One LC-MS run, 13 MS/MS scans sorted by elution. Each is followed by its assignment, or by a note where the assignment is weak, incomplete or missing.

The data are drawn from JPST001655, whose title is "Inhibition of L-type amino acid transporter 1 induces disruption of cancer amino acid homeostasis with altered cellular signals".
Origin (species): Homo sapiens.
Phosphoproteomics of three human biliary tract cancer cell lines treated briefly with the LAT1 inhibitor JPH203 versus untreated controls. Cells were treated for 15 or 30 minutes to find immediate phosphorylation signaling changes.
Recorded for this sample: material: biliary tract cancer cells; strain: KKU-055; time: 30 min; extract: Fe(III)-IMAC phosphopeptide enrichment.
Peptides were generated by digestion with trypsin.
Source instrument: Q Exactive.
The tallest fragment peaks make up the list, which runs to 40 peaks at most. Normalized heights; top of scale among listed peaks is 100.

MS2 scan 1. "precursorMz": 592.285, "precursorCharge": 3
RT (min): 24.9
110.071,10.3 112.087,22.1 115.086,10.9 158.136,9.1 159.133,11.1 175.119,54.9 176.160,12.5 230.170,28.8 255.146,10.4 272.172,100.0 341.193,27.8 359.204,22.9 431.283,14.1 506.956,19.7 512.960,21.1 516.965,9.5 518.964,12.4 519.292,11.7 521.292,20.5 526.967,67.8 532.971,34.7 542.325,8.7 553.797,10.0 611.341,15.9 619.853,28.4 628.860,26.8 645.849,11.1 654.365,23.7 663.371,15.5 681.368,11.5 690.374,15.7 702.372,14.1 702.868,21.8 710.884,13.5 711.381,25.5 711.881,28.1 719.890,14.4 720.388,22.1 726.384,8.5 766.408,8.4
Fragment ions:
y1 +R: 175.12
y2 +P: 272.17
b6(2+): 611.34
y2-NH3: 255.15
y3-H3PO4: 341.19
y7-H3PO4(2+): 519.29
b3-H3PO4: 542.33
b5-H3PO4: 766.41
b7-H3PO4(2+): 619.85
immonium H: 110.07
immonium R-NH3: 112.09
tag ion: 230.17
Peptide candidates:
1. [+229.1629]-S[+79.9663]RSSHK[+229.1629]DS[+79.9663]PR (confidence 0.55)
2. [+229.1629]-SRS[+79.9663]SHK[+229.1629]DS[+79.9663]PR (confidence 0.40)
3. [+229.1629]-SRSS[+79.9663]HK[+229.1629]DS[+79.9663]PR (confidence 0.05)
Neutral mass: 1773.833 Da

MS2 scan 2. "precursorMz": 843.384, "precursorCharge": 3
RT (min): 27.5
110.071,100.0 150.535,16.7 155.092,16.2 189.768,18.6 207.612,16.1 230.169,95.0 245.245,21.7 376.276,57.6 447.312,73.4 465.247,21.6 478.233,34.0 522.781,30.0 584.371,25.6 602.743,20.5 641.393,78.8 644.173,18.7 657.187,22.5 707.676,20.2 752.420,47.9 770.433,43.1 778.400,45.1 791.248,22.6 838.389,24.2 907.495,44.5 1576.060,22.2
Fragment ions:
y1 +K[+229.1629]: 376.28
y2 +A: 447.31
y3 +H: 584.37
y4 +G: 641.39
y5 +E: 770.43
y6 +H: 907.50
y7(2+) +H: 522.78
y5-H2O: 752.42
immonium H: 110.07
tag ion: 230.17
Peptide candidates:
1. [+229.1629]-SSS[+79.9663]RPC[+57.0215]S[+79.9663]PVHHHEGHAK[+229.1629] (confidence 0.20)
2. [+229.1629]-SS[+79.9663]SRPC[+57.0215]S[+79.9663]PVHHHEGHAK[+229.1629] (confidence 0.20)
3. [+229.1629]-SS[+79.9663]S[+79.9663]RPC[+57.0215]SPVHHHEGHAK[+229.1629] (confidence 0.15)
4. [+229.1629]-S[+79.9663]SSRPC[+57.0215]S[+79.9663]PVHHHEGHAK[+229.1629] (confidence 0.15)
5. none of these (confidence 0.30)
Neutral mass: 2527.130 Da

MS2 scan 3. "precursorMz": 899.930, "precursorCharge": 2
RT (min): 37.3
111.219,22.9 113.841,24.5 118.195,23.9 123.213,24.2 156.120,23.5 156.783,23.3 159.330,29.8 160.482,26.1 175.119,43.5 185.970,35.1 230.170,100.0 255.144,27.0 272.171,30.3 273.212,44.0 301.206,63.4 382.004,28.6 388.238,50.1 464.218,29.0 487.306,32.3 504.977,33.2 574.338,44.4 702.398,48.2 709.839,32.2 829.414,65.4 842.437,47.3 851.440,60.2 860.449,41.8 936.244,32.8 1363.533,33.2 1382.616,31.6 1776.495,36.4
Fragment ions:
y1 +R: 175.12
y2 +P: 272.17
y8: 829.41
b1 +[+229.1629]-A: 301.21
b2 +S: 388.24
b3 +V: 487.31
b4 +S: 574.34
b5 +Q: 702.40
y2-NH3: 255.14
a1: 273.21
tag ion: 230.17
Peptide candidates:
1. [+229.1629]-ASVSQTS[+79.9663]PQSASSPR (confidence 0.90)
2. [+229.1629]-ASVSQT[+79.9663]SPQSASSPR (confidence 0.05)
Modifications: a TMT 6/10/11-plex tag on the N-terminus and phosphorylation on S7
Share of listed intensity explained: 46%
Cleavages seen: 8 of 14
Neutral mass: 1797.845 Da
Order taken from the database: T6-S7, P8-S13

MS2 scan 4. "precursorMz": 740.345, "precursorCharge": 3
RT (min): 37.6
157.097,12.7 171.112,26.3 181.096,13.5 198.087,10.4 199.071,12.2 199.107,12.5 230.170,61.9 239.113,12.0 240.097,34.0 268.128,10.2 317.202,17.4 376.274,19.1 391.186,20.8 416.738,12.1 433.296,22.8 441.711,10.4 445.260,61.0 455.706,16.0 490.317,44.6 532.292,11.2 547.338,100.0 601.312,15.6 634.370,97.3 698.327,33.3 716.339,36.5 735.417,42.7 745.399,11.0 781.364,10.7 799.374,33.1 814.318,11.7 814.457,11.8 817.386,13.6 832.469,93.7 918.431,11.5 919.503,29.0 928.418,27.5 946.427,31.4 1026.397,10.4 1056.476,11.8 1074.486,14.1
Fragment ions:
y1 +K[+229.1629]: 376.27
y2 +G: 433.30
y3 +G: 490.32
y4 +G: 547.34
y5 +S: 634.37
y6 +T: 735.42
y7 +P: 832.47
y7(2+): 416.74
y8 +S: 919.50
b1 +[+229.1629]-S: 317.20
b2 +Q: 445.26
b3 +S: 532.29
b5 +S[+79.9663]D: 814.32
y7-H2O: 814.46
b4-H3PO4: 601.31
b5-H3PO4: 716.34
b6-H3PO4: 817.39
b7-H3PO4: 946.43
b7-H2O: 1026.40
b8-H3PO4: 1074.49
internal-PT-CO: 171.11
internal-PT-H2O: 181.10
internal-PT: 199.11
tag ion: 230.17
Peptide candidates:
1. [+229.1629]-SQSS[+79.9663]DTEQQSPTSGGGK[+229.1629] (confidence 0.95)
Modifications: a TMT 6/10/11-plex tag on the N-terminus, phosphorylation on S4 and a TMT 6/10/11-plex tag on K17
Share of listed intensity explained: 74%
Cleavages seen: 12 of 16
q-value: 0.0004
Neutral mass: 2218.013 Da
Order taken from the database: S4-D5, T6-Q9

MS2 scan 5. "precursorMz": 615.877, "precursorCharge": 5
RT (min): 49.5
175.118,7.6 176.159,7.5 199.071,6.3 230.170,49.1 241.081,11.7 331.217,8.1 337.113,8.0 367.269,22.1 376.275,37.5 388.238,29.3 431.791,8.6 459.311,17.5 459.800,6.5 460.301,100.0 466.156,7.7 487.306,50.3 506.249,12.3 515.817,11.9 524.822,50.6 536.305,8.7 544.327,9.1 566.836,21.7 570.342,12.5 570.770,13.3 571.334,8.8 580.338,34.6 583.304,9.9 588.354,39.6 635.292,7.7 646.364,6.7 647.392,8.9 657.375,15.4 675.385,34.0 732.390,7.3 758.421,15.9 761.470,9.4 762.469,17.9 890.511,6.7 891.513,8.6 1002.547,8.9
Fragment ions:
y1 +K[+229.1629]: 376.28
y2(2+) +K[+229.1629]: 367.27
y3(2+) +E: 431.79
y4(2+) +G: 460.30
y5(2+) +E: 524.82
y7(2+) +DQ: 646.36
y9(2+) +GD: 732.39
b1 +[+229.1629]-T: 331.22
b2 +G: 388.24
b3 +V: 487.31
b4 +T: 588.35
b5 +S: 675.39
y5-H2O(2+): 515.82
y6-NH3(2+): 580.34
b4-H2O: 570.34
b5-H2O: 657.38
b6-H2O: 758.42
a3: 459.31
a5: 647.39
internal-GEK[+229.1629]: 544.33
tag ion: 230.17
Peptide candidates:
1. [+229.1629]-TGVTSTS[+79.9663]DS[+79.9663]EEEGDDQEGEK[+229.1629]K[+229.1629] (confidence 0.40)
2. [+229.1629]-TGVTST[+79.9663]SDS[+79.9663]EEEGDDQEGEK[+229.1629]K[+229.1629] (confidence 0.30)
3. [+229.1629]-TGVTST[+79.9663]S[+79.9663]DSEEEGDDQEGEK[+229.1629]K[+229.1629] (confidence 0.25)
Neutral mass: 3074.349 Da

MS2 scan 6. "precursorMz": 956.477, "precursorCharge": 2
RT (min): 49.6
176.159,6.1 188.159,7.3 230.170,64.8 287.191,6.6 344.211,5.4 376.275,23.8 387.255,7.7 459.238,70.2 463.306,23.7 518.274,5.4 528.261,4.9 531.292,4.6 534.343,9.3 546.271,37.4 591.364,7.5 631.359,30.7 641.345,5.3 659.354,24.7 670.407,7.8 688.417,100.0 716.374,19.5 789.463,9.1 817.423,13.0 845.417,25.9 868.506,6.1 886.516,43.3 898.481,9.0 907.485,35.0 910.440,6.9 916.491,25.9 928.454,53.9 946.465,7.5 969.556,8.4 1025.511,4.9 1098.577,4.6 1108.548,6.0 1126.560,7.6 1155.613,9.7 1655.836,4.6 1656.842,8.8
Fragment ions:
y1 +K[+229.1629]: 376.28
y2 +S: 463.31
y3 +A: 534.34
y4 +G: 591.36
y5 +P: 688.42
y6 +T: 789.46
y7 +P: 886.52
b1 +[+229.1629]-G: 287.19
b2 +G: 344.21
b3 +D: 459.24
b4 +S: 546.27
b5 +I: 659.35
b6 +G: 716.37
b7 +E: 845.42
y5-H2O: 670.41
y7-H2O: 868.51
y8-H3PO4: 969.56
y10-H3PO4: 1155.61
b4-H2O: 528.26
b5-H2O: 641.35
b8-H3PO4: 928.45
b9-H3PO4: 1025.51
b10-H3PO4: 1126.56
a4: 518.27
a5: 631.36
a7: 817.42
precursor-H3PO4(2+): 907.49
tag ion: 230.17
Peptide candidates:
1. [+229.1629]-GGDSIGET[+79.9663]PTPGASK[+229.1629] (confidence 0.98)
Modifications: a TMT 6/10/11-plex tag on the N-terminus, phosphorylation on T8 and a TMT 6/10/11-plex tag on K15
Share of listed intensity explained: 87%
Cleavages seen: 14 of 14
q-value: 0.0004
Neutral mass: 1910.939 Da
Order taken from the database: none

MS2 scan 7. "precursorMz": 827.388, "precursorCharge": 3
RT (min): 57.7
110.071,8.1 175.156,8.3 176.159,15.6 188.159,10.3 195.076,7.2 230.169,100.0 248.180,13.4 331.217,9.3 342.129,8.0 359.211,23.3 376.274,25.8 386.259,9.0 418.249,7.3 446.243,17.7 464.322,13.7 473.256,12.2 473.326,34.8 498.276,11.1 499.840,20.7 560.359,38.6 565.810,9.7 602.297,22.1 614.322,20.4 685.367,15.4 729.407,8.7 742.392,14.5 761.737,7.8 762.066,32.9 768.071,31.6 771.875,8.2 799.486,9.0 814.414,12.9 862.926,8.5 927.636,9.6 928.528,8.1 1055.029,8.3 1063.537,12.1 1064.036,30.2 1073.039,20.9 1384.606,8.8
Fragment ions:
y1 +K[+229.1629]: 376.27
y3 +PS: 560.36
b1 +[+229.1629]-E: 359.21
b2 +S: 446.24
b5 +PAA: 685.37
b6 +G: 742.39
b8(2+) +PR: 498.28
y6-H3PO4: 799.49
y7-H3PO4: 928.53
b10-H3PO4(2+): 614.32
b13-H3PO4(2+): 771.88
a1: 331.22
a2: 418.25
tag ion: 230.17
Peptide candidates:
1. [+229.1629]-ESPAAGPRYS[+79.9663]EEGLS[+79.9663]PSK[+229.1629] (confidence 0.80)
2. [+229.1629]-ESPAAGPRY[+79.9663]SEEGLS[+79.9663]PSK[+229.1629] (confidence 0.15)
Neutral mass: 2479.142 Da

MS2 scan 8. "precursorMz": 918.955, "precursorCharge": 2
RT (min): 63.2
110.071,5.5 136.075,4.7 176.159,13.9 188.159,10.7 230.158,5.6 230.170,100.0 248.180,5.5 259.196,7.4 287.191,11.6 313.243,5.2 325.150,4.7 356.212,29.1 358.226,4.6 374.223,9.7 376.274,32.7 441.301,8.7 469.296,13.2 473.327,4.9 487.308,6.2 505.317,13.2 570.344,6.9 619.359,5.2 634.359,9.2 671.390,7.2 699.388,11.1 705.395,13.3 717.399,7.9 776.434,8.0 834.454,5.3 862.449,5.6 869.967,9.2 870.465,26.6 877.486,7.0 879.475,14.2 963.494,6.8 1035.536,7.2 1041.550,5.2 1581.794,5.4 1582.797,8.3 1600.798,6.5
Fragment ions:
y1 +K[+229.1629]: 376.27
y2 +E: 505.32
y3 +E: 634.36
y4 +A: 705.40
y5 +A: 776.43
y6 +T: 877.49
b1 +[+229.1629]-G: 287.19
b2 +S: 374.22
b3 +I: 487.31
b2-H2O: 356.21
b3-H2O: 469.30
b4-H3PO4: 570.34
b5-H3PO4: 699.39
b6-H3PO4: 862.45
b7-H3PO4: 963.49
a1: 259.20
precursor-H3PO4(2+): 869.97
immonium Y: 136.08
tag ion: 230.17
Peptide candidates:
1. [+229.1629]-GSIT[+79.9663]EYTAAEEK[+229.1629] (confidence 0.60)
2. [+229.1629]-GS[+79.9663]ITEYTAAEEK[+229.1629] (confidence 0.35)
Neutral mass: 1835.895 Da

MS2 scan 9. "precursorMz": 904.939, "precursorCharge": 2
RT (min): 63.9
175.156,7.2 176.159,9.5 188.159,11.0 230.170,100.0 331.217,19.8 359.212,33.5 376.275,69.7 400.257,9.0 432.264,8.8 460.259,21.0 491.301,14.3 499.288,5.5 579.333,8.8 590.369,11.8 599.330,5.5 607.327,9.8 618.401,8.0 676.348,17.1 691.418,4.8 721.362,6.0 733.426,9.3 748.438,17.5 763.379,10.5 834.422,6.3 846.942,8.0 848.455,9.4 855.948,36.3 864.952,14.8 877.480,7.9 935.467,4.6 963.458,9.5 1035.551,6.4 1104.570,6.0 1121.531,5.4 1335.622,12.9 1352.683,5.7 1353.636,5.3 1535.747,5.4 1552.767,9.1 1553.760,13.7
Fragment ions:
y1 +K[+229.1629]: 376.28
y2 +D: 491.30
y3 +V: 590.37
y4 +T: 691.42
y5 +G: 748.44
y6 +E: 877.48
y8 +SA: 1035.55
b1 +[+229.1629]-E: 359.21
b2 +T: 460.26
b3 +F: 607.33
y9-H3PO4: 1104.57
y11-H3PO4: 1352.68
b4-H3PO4: 676.35
b5-H3PO4: 763.38
b6-H3PO4: 834.42
b7-H3PO4: 963.46
b9-H3PO4: 1121.53
b11-H3PO4: 1335.62
a1: 331.22
a2: 432.26
a3: 579.33
precursor-H3PO4(2+): 855.95
tag ion: 230.17
Peptide candidates:
1. [+229.1629]-ETFS[+79.9663]SAEGTVDK[+229.1629] (confidence 0.95)
2. [+229.1629]-ETFSS[+79.9663]AEGTVDK[+229.1629] (confidence 0.05)
Modifications: a TMT 6/10/11-plex tag on the N-terminus, phosphorylation on S4 and a TMT 6/10/11-plex tag on K12
Share of listed intensity explained: 76%
Cleavages seen: 10 of 11
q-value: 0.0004
Neutral mass: 1807.863 Da
Order taken from the database: S5-A6

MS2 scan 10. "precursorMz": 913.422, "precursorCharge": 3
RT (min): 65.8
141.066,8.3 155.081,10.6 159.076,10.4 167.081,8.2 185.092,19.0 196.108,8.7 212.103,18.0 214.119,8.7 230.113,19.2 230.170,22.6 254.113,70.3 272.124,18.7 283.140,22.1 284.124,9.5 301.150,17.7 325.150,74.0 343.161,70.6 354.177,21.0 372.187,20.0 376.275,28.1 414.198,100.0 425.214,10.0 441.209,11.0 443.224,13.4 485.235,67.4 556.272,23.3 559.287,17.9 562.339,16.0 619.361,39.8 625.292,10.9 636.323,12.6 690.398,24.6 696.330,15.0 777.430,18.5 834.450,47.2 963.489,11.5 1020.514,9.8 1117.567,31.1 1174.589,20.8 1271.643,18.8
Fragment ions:
y1 +K[+229.1629]: 376.28
y3 +GE: 562.34
y4 +G: 619.36
y5 +A: 690.40
y6 +S: 777.43
y7 +G: 834.45
y8 +E: 963.49
y9 +G: 1020.51
y10 +P: 1117.57
y10(2+): 559.29
y11 +G: 1174.59
y12 +P: 1271.64
y12(2+): 636.32
b2 +[+42.0106]-AA: 185.09
b3 +S: 272.12
b4 +A: 343.16
b5 +A: 414.20
b6 +A: 485.24
b7 +A: 556.27
b2-H2O: 167.08
b3-H2O: 254.11
b4-H2O: 325.15
b8-H2O: 625.29
b9-H2O: 696.33
internal-AS-H2O: 141.07
internal-PG: 155.08
internal-AS: 159.08
internal-GPG: 212.10
internal-AAA: 214.12
internal-ASA: 230.11
internal-PGE: 284.12
internal-ASAA: 301.15
tag ion: 230.17
Peptide candidates:
1. [+42.0106]-AASAAAASAAAASAASGS[+79.9663]PGPGEGSAGGEK[+229.1629] (confidence 0.35)
2. [+42.0106]-AASAAAASAAAAS[+79.9663]AASGSPGPGEGSAGGEK[+229.1629] (confidence 0.25)
3. [+42.0106]-AASAAAAS[+79.9663]AAAASAASGSPGPGEGSAGGEK[+229.1629] (confidence 0.20)
4. [+42.0106]-AASAAAASAAAASAAS[+79.9663]GSPGPGEGSAGGEK[+229.1629] (confidence 0.15)
Neutral mass: 2737.244 Da

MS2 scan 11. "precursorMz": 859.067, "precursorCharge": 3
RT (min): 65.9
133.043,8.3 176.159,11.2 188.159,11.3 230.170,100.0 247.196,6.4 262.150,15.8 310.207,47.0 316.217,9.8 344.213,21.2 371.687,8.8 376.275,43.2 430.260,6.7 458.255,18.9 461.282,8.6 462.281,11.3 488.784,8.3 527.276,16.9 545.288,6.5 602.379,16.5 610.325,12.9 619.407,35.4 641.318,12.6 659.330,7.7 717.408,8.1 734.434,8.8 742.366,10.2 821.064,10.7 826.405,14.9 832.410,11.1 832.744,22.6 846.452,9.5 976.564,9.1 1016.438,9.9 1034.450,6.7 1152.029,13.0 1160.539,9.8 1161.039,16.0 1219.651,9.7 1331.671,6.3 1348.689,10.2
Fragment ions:
y1 +K[+229.1629]: 376.28
y3 +SR: 619.41
y3(2+): 310.21
y4 +D: 734.43
y6 +LE: 976.56
y6(2+): 488.78
y8 +NE: 1219.65
y8(2+): 610.33
y9 +E: 1348.69
b1 +[+229.1629]-N: 344.21
b2 +N: 458.26
b3 +S: 545.29
b4 +N: 659.33
y3-NH3: 602.38
y4-NH3: 717.41
y5-NH3: 846.45
y9-NH3: 1331.67
b3-H2O: 527.28
b4-H2O: 641.32
b5-H3PO4: 742.37
b7-H3PO4: 1016.44
a1: 316.22
a2: 430.26
precursor-H3PO4(3+): 826.41
immonium C(cam): 133.04
tag ion: 230.17
Peptide candidates:
1. [+229.1629]-NNSNT[+79.9663]C[+57.0215]NIENELEDSRK[+229.1629] (confidence 0.95)
Modifications: a TMT 6/10/11-plex tag on the N-terminus, phosphorylation on T5, carbamidomethylation on C6 and a TMT 6/10/11-plex tag on K17
Share of listed intensity explained: 74%
Cleavages seen: 10 of 16
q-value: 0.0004
Neutral mass: 2574.179 Da
Order taken from the database: T5-I8, N10-E11, L12-E13, S15-R16

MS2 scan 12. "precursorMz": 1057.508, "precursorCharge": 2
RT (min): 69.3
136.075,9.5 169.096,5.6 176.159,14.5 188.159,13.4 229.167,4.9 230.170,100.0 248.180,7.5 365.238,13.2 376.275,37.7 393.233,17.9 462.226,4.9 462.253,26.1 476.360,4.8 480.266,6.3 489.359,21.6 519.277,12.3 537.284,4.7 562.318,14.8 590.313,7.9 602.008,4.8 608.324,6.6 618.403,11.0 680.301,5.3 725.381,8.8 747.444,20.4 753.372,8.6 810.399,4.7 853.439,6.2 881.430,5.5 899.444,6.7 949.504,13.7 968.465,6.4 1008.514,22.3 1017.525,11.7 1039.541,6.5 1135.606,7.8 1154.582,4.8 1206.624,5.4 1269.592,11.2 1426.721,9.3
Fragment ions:
y1 +K[+229.1629]: 376.28
y2 +L: 489.36
y3 +E: 618.40
y4 +E: 747.44
y6 +SD: 949.50
y8 +SV: 1135.61
y11 +YGA: 1426.72
b1 +[+229.1629]-Y: 393.23
b2-H3PO4: 462.25
b3-H3PO4: 519.28
b4-H3PO4: 590.31
b5-H3PO4: 753.37
b6-H3PO4: 810.40
b7-H3PO4: 881.43
b8-H3PO4: 968.47
b11-H3PO4: 1269.59
a1: 365.24
precursor-H3PO4(2+): 1008.51
immonium Y: 136.08
tag ion: 230.17
Peptide candidates:
1. [+229.1629]-YS[+79.9663]GAYGASVSDEELK[+229.1629] (confidence 0.99)
Modifications: a TMT 6/10/11-plex tag on the N-terminus, phosphorylation on S2 and a TMT 6/10/11-plex tag on K15
Share of listed intensity explained: 71%
Cleavages seen: 8 of 14
Neutral mass: 2113.001 Da
Order taken from the database: S2-A4, Y5-A7, S8-V9, S10-D11

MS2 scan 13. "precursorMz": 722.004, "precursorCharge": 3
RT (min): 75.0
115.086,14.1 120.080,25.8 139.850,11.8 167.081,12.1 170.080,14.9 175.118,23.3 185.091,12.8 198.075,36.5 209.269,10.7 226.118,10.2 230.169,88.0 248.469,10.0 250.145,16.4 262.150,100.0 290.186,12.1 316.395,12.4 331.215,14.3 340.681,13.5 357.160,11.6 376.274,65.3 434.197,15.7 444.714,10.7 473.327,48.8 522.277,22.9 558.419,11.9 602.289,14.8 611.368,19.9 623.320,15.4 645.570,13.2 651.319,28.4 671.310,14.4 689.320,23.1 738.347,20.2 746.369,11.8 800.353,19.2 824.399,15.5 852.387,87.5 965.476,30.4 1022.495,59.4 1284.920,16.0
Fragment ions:
y1 +R: 175.12
y2 +S: 262.15
y4 +GD: 434.20
b2 +[+229.1629]-YE: 522.28
b3 +E: 651.32
b4 +S: 738.35
b5 +N: 852.39
b6 +L: 965.48
b7 +G: 1022.50
y6-H3PO4: 602.29
y7-H3PO4: 689.32
a3: 623.32
a5: 824.40
tag ion: 230.17
Peptide candidates:
1. [+229.1629]-YEESNLGLLESS[+79.9663]VGDSR (confidence 0.80)
2. [+229.1629]-YEESNLGLLES[+79.9663]SVGDSR (confidence 0.20)
Neutral mass: 2162.990 Da